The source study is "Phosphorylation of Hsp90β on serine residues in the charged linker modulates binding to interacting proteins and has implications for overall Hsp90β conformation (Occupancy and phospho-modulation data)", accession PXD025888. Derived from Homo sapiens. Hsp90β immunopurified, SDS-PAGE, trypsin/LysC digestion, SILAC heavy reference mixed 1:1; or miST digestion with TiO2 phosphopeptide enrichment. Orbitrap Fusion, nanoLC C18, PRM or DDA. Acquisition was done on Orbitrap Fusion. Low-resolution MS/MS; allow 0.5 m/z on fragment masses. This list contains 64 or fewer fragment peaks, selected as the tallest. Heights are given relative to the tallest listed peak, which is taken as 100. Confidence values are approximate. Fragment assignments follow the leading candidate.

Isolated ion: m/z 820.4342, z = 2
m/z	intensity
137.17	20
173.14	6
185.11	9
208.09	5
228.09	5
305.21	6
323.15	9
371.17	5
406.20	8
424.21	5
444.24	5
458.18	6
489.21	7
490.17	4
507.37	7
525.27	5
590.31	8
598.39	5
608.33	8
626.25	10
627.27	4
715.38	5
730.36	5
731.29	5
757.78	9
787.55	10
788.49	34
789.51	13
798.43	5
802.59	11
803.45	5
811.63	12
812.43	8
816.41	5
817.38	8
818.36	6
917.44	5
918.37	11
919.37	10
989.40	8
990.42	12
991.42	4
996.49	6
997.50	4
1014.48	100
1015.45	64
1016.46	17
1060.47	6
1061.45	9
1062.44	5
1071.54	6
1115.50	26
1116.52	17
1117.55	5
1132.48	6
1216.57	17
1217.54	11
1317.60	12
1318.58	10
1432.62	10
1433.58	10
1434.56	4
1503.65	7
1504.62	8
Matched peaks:
- y(1), 185.11
- y(4), 444.24
- y(7), 715.38
- y(8), 816.41
- y(9), 917.44
- y(10), 1014.48
- y(11), 1115.50
- y(12), 1216.57
- y(13), 1317.60
- y(14), 1432.62
- y(15), 1503.65
- b(2), 208.09
- b(3), 323.15
- b(4), 424.21
- b(5), 525.27
- b(6), 626.25
- y(8)-H2O, 798.43
- y(10)-H2O, 996.49
- b(3)-H2O, 305.21
- b(4)-H2O, 406.20
- b(6)-H2O, 608.33
- a(6), 598.39
- prec-H2O^2+, 811.63
- b(6) M+1, 627.27
- y(10) M+1, 1015.45
- y(11) M+1, 1116.52
- y(12) M+1, 1217.54
- y(13) M+1, 1318.58
- y(14) M+1, 1433.58
- y(15) M+1, 1504.62
Ranked matches: {"K(+8)ADTTTPTTSAITASR(+10)": "99%"}
Modifications: a heavy SILAC label on K1 and a heavy SILAC label on R16 | Chemical formula: C54[13C]12H116N14[15N]6O27 | Intensity explained: 59% | Backbone bonds with an ion: 11 of 15 | Protein's organism: Homo sapiens | Precursor neutral mass: 1638.854 Da | Order not fixed by the main ion series: S10-I12, T13-S15